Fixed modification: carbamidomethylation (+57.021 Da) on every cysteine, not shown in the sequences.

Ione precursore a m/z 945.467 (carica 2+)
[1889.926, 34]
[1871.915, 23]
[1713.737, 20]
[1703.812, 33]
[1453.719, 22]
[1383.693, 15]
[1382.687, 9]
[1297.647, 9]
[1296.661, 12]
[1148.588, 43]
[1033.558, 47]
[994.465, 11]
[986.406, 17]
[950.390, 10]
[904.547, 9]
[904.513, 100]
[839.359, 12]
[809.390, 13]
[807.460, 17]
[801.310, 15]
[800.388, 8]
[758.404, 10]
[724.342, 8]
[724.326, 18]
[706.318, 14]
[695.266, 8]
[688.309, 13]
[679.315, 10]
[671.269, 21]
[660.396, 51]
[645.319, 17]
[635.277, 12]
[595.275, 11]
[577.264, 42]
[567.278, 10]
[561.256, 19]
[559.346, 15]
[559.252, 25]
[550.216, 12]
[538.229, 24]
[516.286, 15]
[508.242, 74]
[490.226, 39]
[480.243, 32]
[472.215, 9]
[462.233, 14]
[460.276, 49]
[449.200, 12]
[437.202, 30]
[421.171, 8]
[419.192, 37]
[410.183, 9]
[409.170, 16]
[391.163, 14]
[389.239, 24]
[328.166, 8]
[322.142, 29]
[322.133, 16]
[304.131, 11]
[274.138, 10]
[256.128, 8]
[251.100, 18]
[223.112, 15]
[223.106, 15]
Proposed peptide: SVSYASFDEPFTVAELK, confident
Calculated monoisotopic mass: 1888.9095 Da | Intensity explained: 69% | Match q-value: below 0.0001 | Source protein: Glycerol-3-phosphate dehydrogenase, mitochondrial (gut2, O14400) | Location: 553-569 | Measured neutral mass: 1888.919 Da | Order not shown by the fragments: S1-V2, E15-K17
Interpreted peaks:
y3	389.239
y4	460.276
y5	559.346
y6	660.396
y7	807.460
y8	904.513
y9	1033.558
y10	1148.588
y12	1382.687
y13	1453.719
y15	1703.812
b3	274.138
b4	437.202
b5	508.242
b6	595.275
b9	986.406
y14-NH3^2+	800.388
b3-H2O	256.128
b4-H2O	419.192
b5-H2O	490.226
b6-H2O	577.264
b7-H2O	724.326
b8-H2O	839.359
a5	480.243
a6	567.278
prec	1889.926
internal-SY-CO	223.106
internal-SY	251.100
internal-SYA-H2O	304.131
internal-SYA	322.142
internal-SYAS	409.170
internal-ASFD	421.171
internal-PFTVAE	645.319
y12 13C	1383.693

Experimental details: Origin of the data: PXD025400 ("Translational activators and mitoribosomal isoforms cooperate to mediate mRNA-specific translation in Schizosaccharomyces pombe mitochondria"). The analysed material came from Schizosaccharomyces pombe 927. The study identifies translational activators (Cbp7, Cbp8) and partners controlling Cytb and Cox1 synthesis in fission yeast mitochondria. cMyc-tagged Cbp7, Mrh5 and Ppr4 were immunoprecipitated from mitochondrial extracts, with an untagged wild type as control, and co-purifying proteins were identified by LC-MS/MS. Experimental condition: material: mitochondria; extract: anti-cMyc immunoprecipitate. Protease: trypsin. Source instrument: timsTOF Pro.